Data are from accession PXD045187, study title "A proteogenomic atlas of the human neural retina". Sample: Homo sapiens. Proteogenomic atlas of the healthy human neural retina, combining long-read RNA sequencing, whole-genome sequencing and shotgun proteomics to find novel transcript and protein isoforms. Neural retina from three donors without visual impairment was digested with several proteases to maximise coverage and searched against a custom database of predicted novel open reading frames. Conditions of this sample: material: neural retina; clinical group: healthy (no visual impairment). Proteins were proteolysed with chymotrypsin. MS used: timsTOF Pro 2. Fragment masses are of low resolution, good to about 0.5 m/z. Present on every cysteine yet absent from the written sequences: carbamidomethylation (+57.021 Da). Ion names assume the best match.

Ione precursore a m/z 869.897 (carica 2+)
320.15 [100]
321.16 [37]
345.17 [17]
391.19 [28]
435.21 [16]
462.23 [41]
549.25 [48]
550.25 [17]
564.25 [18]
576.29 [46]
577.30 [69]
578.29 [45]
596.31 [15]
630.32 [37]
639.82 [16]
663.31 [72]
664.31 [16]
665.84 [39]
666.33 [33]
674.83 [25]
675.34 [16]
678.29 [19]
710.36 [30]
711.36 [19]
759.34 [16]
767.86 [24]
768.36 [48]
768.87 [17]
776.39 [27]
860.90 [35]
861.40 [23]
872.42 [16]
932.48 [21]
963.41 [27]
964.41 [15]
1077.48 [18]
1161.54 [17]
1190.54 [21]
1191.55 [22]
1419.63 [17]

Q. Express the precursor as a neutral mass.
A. Computed: 1737.779 Da. Method: (m/z − 1.00728) × 2.

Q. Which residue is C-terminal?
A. That is tryptophan (W).

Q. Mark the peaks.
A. 320.15 [y2+], 391.19 [y3+], 435.21 [b4+], 462.23 [y4+], 549.25 [y5+], 550.25 [y5+ 13C], 564.25 [b5+], 663.31 [b6+], 664.31 [b6+ 13C], 674.83 [b12++], 678.29 [y6+], 710.36 [b13++], 767.86 [b14++], 776.39 [b7+], 860.90 [precursor-H2O++], 932.48 [b8+], 963.41 [y8+], 964.41 [y8+ 13C], 1190.54 [b10+], 1419.63 [b13+]

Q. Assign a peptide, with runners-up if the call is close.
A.
#1 AAYEEVIREESAADW, very high

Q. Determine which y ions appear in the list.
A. y2, y3, y4, y5, y6 and y8.

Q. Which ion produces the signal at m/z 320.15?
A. What appears at m/z 320.15 is y2+, namely the last 2 residues (DW), charge 1+.